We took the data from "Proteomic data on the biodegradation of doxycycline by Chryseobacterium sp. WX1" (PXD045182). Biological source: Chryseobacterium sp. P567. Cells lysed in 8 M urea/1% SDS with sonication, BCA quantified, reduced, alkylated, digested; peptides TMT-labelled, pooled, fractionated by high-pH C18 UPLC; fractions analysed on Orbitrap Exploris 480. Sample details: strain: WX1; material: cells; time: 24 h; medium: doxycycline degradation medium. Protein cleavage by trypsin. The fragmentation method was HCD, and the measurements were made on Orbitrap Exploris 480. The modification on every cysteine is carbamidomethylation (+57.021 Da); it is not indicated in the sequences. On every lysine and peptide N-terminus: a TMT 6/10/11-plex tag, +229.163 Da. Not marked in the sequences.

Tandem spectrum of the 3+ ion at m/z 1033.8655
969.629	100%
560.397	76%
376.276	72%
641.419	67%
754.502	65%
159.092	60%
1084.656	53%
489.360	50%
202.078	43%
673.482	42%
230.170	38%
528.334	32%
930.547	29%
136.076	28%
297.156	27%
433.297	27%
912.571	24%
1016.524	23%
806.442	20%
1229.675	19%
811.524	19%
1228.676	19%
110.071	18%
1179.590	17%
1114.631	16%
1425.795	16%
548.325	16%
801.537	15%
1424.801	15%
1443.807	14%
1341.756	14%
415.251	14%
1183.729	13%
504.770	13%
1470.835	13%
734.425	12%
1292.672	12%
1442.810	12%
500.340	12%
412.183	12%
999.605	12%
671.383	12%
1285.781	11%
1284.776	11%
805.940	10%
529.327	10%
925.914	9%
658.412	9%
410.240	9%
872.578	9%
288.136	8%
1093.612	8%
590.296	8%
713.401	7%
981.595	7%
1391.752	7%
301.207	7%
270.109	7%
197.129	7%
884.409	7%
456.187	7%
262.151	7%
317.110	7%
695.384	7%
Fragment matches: {"y1 +K": 376.276, "y2 +G": 433.297, "y3 +N[+0.9840]": 548.325, "y5 +SV": 734.425, "y7 +PV": 930.547, "y8 +Y": 1093.612, "b4": 658.412, "b7 +NED": 1016.524, "b8 +Y": 1179.590, "b9 +L": 1292.672, "b10 +V": 1391.752, "Y immonium": 136.076, "tag ion": 230.170}
What it could be: {"FPALNEDYLVEDEIEYPVSVN[+0.9840]GK": "near certain"}
Mods: deamidation on N21; Molecular formula: C136[13C]8H217N27[15N]2O46; Precursor error: +0.2 ppm; Backbone bonds with an ion: 11 of 22; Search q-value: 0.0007; Measured neutral mass: 3098.575 Da; Stretches of unproven order: F1-L4, N5-D7, E11-E15, P17-V18, S19-V20